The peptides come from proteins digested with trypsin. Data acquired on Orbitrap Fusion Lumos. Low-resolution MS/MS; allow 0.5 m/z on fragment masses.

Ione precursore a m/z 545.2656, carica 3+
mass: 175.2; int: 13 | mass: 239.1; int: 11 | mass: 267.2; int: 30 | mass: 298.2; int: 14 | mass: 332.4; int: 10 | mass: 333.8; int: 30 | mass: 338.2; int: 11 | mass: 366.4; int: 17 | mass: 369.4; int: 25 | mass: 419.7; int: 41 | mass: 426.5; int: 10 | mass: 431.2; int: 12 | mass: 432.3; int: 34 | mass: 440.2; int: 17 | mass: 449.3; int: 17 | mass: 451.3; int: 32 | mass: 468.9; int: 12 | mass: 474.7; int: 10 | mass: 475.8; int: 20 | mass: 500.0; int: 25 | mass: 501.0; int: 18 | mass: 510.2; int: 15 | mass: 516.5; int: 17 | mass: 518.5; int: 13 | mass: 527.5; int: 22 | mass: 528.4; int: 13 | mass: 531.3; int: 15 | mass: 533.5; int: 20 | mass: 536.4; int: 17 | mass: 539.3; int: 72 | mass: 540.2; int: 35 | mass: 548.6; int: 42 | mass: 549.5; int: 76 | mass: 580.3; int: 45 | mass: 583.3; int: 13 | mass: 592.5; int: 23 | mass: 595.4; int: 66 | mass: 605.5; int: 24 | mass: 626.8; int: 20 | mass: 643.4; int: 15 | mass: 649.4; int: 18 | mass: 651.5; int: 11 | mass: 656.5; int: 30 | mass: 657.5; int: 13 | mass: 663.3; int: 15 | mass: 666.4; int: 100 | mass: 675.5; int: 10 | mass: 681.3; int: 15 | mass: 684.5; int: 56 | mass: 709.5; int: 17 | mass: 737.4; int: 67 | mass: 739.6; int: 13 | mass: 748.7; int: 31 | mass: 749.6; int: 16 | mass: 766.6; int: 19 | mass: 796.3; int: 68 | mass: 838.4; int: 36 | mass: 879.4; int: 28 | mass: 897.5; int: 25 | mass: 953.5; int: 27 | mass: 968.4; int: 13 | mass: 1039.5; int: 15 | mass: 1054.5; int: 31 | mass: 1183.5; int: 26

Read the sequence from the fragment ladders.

Precursor m/z = 545.2656, charge = 3+, neutral mass = 1632.775 Da.

In the y series, reading runs from the C-terminus and begins at water plus a proton (19.018):
y1 175.2: +156.2 = R
y3 432.3: +257.1 = a mass that would fit A + W, or C(+57.02) + P, or E + K/Q, or R + T
y4 595.4: +163.1 = Y
y5 666.4: +71.0 = A
y6 737.4: +71.0 = A
y7 838.4: +101.0 = T
y8 953.5: +115.1 = D
y9 1054.5: +101.0 = T
y10 1183.5: +129.0 = E
From the final y ion to the whole peptide (MH+): 450.3 = a gap (residues unknown)

b series read N-terminus first; origin at a proton (1.007):
b2 267.2: +266.2 = a mass that would fit E + H
b3 338.2: +71.0 = A
b4 451.3: +113.1 = L/I
b5 580.3: +129.0 = E
b6 681.3: +101.0 = T
b7 796.3: +115.0 = D
b8 897.5: +101.2 = T
b9 968.4: +70.9 = A
b10 1039.5: +71.1 = A

Putting the steps together: [266.2 Da]ALETDTAAY[257.1 Da]R. This is not a full sequence. Any L could be I.

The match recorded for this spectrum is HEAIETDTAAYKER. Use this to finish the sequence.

266.2 = HE (calculated 266.102)
257.1 = KE (calculated 257.138)
Total: 1632.774 Da calculated, 1632.775 Da from the precursor.

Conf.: confident
Fragment matches:
175.2  y(1)
239.1  a(2)
267.2  b(2)
298.2  y(4)^2+
333.8  y(5)^2+
338.2  b(3)
369.4  y(6)^2+
419.7  y(7)^2+
432.3  y(3)
440.2  b(8)-H2O^2+
449.3  b(8)^2+
451.3  b(4)
475.8  b(9)-H2O^2+
539.3  prec-H2O^3+
580.3  b(5)
583.3  y(10)-H2O^2+
592.5  y(10)^2+
595.4  y(4)
663.3  b(6)-H2O
666.4  y(5)
675.5  y(12)-H2O^2+
681.3  b(6)
684.5  y(12)^2+
737.4  y(6)
748.7  y(13)^2+
796.3  b(7)
838.4  y(7)
879.4  b(8)-H2O
897.5  b(8)
953.5  y(8)
968.4  b(9)
1039.5  b(10)
1054.5  y(9)
1183.5  y(10)